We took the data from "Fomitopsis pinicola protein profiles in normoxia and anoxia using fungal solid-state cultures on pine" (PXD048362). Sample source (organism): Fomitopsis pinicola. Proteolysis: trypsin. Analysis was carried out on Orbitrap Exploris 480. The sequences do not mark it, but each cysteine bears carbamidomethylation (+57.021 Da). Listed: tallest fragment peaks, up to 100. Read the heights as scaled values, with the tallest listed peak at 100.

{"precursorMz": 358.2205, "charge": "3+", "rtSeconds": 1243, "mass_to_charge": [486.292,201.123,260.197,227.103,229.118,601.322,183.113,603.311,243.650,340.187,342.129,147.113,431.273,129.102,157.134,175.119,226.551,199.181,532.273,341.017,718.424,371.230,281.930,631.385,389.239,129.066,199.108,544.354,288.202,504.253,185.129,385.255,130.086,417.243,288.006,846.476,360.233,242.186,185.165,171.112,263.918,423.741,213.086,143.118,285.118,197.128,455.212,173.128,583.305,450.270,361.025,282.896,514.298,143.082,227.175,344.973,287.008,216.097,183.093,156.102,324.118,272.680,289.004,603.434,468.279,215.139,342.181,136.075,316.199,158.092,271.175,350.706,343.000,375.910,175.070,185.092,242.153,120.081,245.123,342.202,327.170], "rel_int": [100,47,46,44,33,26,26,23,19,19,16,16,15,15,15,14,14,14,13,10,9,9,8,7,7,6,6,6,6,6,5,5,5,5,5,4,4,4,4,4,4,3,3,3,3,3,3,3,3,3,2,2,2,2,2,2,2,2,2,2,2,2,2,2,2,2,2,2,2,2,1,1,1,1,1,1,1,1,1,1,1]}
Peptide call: IIGASSIAGKR
Probability: 0.90
Chemical formula: C46H85N15O14
Theoretical neutral mass: 1071.6400 Da
Share of listed intensity explained: 12%
Cleavages seen: 7 of 10
Neutral mass: 1071.640 Da
Ions assigned: 158.09: y1-NH3, 175.12: y1, 199.18: a2, 227.18: b2, 272.68: y5++, 316.20: y6++, 350.71: y7-H2O++, 360.23: y3, 423.74: y9++, 431.27: y4, 544.35: y5, 631.39: y6, 718.42: y7, 846.48: y9